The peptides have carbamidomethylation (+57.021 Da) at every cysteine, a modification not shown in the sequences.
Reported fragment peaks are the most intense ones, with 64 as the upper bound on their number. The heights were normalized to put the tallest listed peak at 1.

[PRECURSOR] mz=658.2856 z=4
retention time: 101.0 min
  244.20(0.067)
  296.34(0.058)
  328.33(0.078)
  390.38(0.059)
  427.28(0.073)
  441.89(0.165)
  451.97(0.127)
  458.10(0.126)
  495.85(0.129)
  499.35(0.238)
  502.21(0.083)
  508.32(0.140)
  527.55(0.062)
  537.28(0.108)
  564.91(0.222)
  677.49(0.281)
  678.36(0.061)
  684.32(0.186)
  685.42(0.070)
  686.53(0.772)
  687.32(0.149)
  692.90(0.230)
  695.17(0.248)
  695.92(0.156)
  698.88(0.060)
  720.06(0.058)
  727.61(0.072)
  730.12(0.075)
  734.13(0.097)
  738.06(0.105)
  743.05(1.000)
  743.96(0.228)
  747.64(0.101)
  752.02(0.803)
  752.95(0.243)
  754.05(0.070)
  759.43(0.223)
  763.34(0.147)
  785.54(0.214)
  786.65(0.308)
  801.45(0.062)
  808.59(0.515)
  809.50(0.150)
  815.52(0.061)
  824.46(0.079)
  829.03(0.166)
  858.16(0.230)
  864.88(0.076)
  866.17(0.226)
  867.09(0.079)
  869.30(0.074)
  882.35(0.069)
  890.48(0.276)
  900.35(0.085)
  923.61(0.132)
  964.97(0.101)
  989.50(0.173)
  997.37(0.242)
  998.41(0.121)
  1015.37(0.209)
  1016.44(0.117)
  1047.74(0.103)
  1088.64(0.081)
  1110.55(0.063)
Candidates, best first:
#1 DAGIHHMYEM(ox)STLIDDTM(ox)FNEK (fair)
#2 DAGIHHM(ox)YEMSTLIDDTM(ox)FNEK (speculative)
Positional isomers that this scan does not fully resolve.
Peaks accounted for under the best match:
  244.20(0.067) "b3"
  296.34(0.058) "unassigned"
  328.33(0.078) "unassigned"
  390.38(0.059) "y3"
  427.28(0.073) "unassigned"
  441.89(0.165) "unassigned"
  451.97(0.127) "unassigned"
  458.10(0.126) "unassigned"
  495.85(0.129) "unassigned"
  499.35(0.238) "unassigned"
  502.21(0.083) "unassigned"
  508.32(0.140) "y8++"
  527.55(0.062) "unassigned"
  537.28(0.108) "y4"
  564.91(0.222) "y9++"
  677.49(0.281) "unassigned"
  678.36(0.061) "unassigned"
  684.32(0.186) "y5"
  685.42(0.070) "y5 13C"
  686.53(0.772) "b12-H2O++"
  687.32(0.149) "unassigned"
  692.90(0.230) "unassigned"
  695.17(0.248) "b12++"
  695.92(0.156) "unassigned"
  698.88(0.060) "unassigned"
  720.06(0.058) "unassigned"
  727.61(0.072) "unassigned"
  730.12(0.075) "unassigned"
  734.13(0.097) "unassigned"
  738.06(0.105) "unassigned"
  743.05(1.000) "b13-H2O++"
  743.96(0.228) "unassigned"
  747.64(0.101) "unassigned"
  752.02(0.803) "b13++"
  752.95(0.243) "unassigned"
  754.05(0.070) "unassigned"
  759.43(0.223) "unassigned"
  763.34(0.147) "unassigned"
  785.54(0.214) "y6"
  786.65(0.308) "unassigned"
  801.45(0.062) "unassigned"
  808.59(0.515) "b14++"
  809.50(0.150) "unassigned"
  815.52(0.061) "y20+++"
  824.46(0.079) "unassigned"
  829.03(0.166) "b21+++"
  858.16(0.230) "unassigned"
  864.88(0.076) "unassigned"
  866.17(0.226) "b15++"
  867.09(0.079) "unassigned"
  869.30(0.074) "unassigned"
  882.35(0.069) "y7-H2O"
  890.48(0.276) "unassigned"
  900.35(0.085) "y7"
  923.61(0.132) "b16++"
  964.97(0.101) "b17-H2O++"
  989.50(0.173) "unassigned"
  997.37(0.242) "y8-H2O"
  998.41(0.121) "y8-H2O 13C"
  1015.37(0.209) "y8"
  1016.44(0.117) "y8 13C"
  1047.74(0.103) "b18++"
  1088.64(0.081) "unassigned"
  1110.55(0.063) "y9-H2O"

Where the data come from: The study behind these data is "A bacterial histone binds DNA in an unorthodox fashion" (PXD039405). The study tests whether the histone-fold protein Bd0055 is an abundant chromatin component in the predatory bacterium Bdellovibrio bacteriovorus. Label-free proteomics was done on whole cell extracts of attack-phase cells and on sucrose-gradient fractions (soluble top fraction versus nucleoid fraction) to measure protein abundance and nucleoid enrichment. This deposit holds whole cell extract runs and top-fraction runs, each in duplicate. Recorded for this sample: organism: Bdellovibrio bacteriovorus; material: cells; extract: sucrose gradient top fraction (soluble cytosolic proteins); method: LTQ Orbitrap Velos, CID, 120 min stepped gradient. The proteins were cleaved with trypsin. Fragmentation technique: CID. MS2 resolution: low (0.5 m/z tolerance).